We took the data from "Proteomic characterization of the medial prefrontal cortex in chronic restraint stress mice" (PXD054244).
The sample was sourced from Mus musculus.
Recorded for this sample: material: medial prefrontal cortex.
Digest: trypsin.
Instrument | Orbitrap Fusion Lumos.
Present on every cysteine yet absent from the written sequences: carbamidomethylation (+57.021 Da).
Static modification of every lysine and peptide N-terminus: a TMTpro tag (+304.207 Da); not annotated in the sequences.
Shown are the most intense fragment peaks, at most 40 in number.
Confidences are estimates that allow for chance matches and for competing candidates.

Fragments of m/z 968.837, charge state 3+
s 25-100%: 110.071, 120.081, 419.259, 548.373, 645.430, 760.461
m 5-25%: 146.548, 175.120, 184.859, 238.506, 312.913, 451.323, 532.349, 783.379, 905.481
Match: NLIDSMDQEAFHGFSFVNPK
Chance of being right: 0.90
Mods: only the fixed ones | Formula: C119[13C]14H200N28[15N]4O38S | Calculated monoisotopic mass: 2903.4773 Da | Cleavages seen: 6 of 19 | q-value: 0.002 | Observed mass: 2903.489 Da | Stretches of unproven order: S5-N18
Interpreted peaks: 110.07 [imm(H)], 120.08 [imm(F)], 419.26 [b(1)], 451.32 [y(1)], 532.35 [b(2)], 548.37 [y(2)], 645.43 [b(3)], 760.46 [b(4)]